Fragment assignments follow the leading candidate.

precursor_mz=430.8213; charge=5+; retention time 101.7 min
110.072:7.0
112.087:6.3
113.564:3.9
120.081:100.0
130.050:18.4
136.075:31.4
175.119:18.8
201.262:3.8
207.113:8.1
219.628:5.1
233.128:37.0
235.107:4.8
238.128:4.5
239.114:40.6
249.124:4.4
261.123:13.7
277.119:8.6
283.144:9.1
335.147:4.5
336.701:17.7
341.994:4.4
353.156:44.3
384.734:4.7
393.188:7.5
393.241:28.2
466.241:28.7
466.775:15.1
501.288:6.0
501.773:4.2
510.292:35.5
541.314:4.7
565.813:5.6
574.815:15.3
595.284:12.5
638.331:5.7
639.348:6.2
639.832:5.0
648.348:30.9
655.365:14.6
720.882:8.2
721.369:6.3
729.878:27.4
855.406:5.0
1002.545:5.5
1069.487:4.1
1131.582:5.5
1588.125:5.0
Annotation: 110.072 imm H, 112.087 imm R-NH3, 120.081 imm F, 136.075 imm Y, 175.119 y1, 207.113 int(SF-CO), 233.128 int(PY-CO), 235.107 int(SF), 239.114 b2, 249.124 int(FE-CO), 261.123 int(PY), 277.119 int(FE), 335.147 b3-H2O, 336.701 y5^2, 353.156 b3, 393.241 y6^2, 466.241 b4, 466.775 y7^2, 501.288 y8-H2O^2, 501.773 y8-NH3^2, 510.292 y8^2, 565.813 y9-H2O^2, 574.815 y9^2, 595.284 b5, 639.348 y10-H2O^2, 639.832 y10-NH3^2, 648.348 y10^2, 655.365 y5-NH3, 721.369 y11-NH3^2, 729.878 y11^2, 855.406 b7, 1002.545 y8-NH3, 1131.582 y9-NH3
Candidate: THNLEPYFESFINNLRR
Confidence: near certain, 99%
Close rivals: -
Modified residues: none
Chemical formula: C97H144N28O28
Calculated mass: 2149.0705 Da
Error: -0.2 ppm
Backbone bonds with an ion: 12 of 16
Source protein: Keratin, type II cytoskeletal 1 (KRT1, P04264)
Location: 224-240
Measured neutral mass: 2149.070 Da
Order not shown by the fragments: T1-H2, N13-R16

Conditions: Source species: Homo sapiens. The sample: material: urine; method: Orbitrap Exploris 480, FAIMS 3 compensation voltages, 180 min gradient. Digestion protease: trypsin. Fragmentation was done with HCD.